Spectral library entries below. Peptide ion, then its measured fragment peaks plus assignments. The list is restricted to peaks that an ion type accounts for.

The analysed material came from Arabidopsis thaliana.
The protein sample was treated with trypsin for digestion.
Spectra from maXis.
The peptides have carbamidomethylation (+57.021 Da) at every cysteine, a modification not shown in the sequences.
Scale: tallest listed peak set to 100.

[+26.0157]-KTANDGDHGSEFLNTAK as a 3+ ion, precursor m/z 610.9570
319.194	13	y3
424.677	16	b8-NH3^2
496.218	17	b10-H2O^2
539.245	28	b5-NH3
546.324	26	y5
552.272	15	y10^2
556.273	23	b5
596.258	16	b6-NH3
634.766	24	b12-NH3^2
638.302	19	y12^2
643.273	51	b12^2
699.818	14	b13^2
711.290	29	b7-NH3
728.321	46	b7
756.838	16	b14^2
788.347	44	y15^2
798.355	21	b15-H2O^2
830.370	21	y16-NH3^2
838.881	24	y16^2
966.484	100	y9
Confidence: strong, 85%

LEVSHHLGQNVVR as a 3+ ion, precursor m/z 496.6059
215.137	12	a2
243.132	17	b2
306.154	9	VSH-H2O internal
308.169	8	HLG internal
324.166	18	VSH internal
344.146	15	SHH-H2O internal
362.156	8	SHH internal
461.225	13	VSHH internal
461.764	22	y8^2
475.240	8	SHHL internal
487.298	9	y4
573.809	7	y10^2
615.356	7	y5
655.349	11	y6-NH3
672.378	100	y6
679.353	9	y12-NH3^2
703.347	11	b6
744.403	8	prec^2
785.462	69	y7
922.520	73	y8
Confidence: very strong, 99%

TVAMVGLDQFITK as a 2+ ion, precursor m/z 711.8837
272.159	54	b3
484.253	37	b5-H2O
508.317	36	y4
567.300	100	y10-H2O^2
619.342	48	y5-NH3
636.367	44	y5
751.411	33	y6
904.485	29	y8-NH3
921.504	51	y8
1020.578	47	y9
1222.658	40	y11
Confidence: very strong, 99%